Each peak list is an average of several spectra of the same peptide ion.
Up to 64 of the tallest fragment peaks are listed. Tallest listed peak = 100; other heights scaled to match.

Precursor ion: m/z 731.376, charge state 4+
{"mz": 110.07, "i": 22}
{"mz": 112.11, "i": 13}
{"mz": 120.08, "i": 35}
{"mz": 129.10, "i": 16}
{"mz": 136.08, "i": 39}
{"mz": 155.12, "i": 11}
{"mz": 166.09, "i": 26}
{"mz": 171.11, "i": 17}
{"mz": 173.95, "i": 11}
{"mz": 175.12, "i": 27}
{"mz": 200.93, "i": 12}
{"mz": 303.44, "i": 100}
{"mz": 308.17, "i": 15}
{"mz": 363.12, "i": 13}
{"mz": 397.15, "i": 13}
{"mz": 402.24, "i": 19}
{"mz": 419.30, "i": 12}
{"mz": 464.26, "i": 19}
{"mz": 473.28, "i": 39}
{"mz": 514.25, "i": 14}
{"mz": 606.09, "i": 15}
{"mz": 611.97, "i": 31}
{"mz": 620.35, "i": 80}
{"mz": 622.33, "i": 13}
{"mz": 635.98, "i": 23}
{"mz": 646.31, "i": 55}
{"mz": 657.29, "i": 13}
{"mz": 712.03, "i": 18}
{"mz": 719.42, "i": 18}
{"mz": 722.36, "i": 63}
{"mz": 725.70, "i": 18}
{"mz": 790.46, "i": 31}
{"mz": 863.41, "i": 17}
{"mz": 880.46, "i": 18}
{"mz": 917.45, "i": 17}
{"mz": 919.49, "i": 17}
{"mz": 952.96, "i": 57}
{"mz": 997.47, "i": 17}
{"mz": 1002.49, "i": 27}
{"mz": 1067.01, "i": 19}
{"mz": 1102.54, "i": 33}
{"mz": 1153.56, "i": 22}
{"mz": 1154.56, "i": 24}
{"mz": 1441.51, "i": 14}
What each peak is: 175.12 y1+ | 402.24 y3+ | 473.28 y4+ | 620.35 y5+ | 719.42 y6+ | 790.46 y7+ | 919.49 y8+ | 880.46 y16++ | 917.45 b17++ | 611.97 b17+++ | 952.96 b18++ | 1002.49 b19++ | 1067.01 b20++ | 1102.54 b21++ | 171.11 int. AV | 120.08 imm F
Putative peptide: VM[Oxidation]GVKVEGM[Oxidation]SLEEARNAAVEAVFALNR (90%)
Modifications: oxidation on M2 and oxidation on M9 | Chemical formula: C124H208N36O41S2 | Monoisotopic mass: 2921.4739 Da | Species: Escherichia coli | Order taken from the database: V1-L11, E12-A17, L25-N26

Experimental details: Organism: Escherichia coli. Method used for fragmentation: HCD.